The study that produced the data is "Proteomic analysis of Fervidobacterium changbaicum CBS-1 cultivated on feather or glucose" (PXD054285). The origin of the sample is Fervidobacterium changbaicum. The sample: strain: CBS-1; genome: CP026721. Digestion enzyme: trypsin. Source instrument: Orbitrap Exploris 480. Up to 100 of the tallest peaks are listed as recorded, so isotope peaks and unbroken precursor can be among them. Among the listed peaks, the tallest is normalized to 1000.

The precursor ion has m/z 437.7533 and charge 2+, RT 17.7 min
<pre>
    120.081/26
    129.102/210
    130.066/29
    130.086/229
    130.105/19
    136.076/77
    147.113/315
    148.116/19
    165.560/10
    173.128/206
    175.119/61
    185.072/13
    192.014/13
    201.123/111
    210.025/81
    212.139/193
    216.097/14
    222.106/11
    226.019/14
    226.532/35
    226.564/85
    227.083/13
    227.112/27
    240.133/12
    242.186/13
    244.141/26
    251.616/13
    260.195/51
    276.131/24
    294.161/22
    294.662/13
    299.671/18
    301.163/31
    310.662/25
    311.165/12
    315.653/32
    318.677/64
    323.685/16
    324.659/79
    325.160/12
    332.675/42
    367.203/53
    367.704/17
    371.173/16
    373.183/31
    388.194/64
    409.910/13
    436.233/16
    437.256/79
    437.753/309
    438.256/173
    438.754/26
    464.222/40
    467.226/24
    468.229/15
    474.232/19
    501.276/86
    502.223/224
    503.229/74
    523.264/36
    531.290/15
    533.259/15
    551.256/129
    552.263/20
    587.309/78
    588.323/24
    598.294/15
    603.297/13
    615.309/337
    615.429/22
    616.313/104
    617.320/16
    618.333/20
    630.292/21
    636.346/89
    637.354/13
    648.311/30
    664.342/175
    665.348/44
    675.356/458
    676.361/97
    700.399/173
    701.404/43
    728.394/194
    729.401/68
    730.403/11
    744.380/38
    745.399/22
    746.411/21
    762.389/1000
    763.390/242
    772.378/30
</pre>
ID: SREELLK, probability 0.85; alternatively SREEILK, probability 0.05
Modified residues: none | Formula: C37H67N11O13 | Precursor error: +0.1 ppm | Cleavages seen: 5 of 6 | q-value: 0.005 | Source protein: Vitamin B12-dependent ribonucleotide reductase (CBS1_01785, A0ABX5QQ49) | Location: 259-265
Fragment annotation (first sequence): y1 147.11, y2 260.20, b2 244.14, b3 373.18, b4 502.22, b4++ 251.62, b5 615.31, b6 728.39, y1-H2O 129.10, y1-NH3 130.09, y2-H2O 242.19, b2-NH3 227.11, a4 474.23, a6 700.40, prec++ 437.75, y1-H2O M+1 130.11, y1 M+1 148.12, prec++ M+1 438.26, prec++ M+2 438.75, b4 M+1 503.23, b5 M+1 616.31, b5 M+2 617.32, a6 M+1 701.40, b6 M+1 729.40, b6 M+2 730.40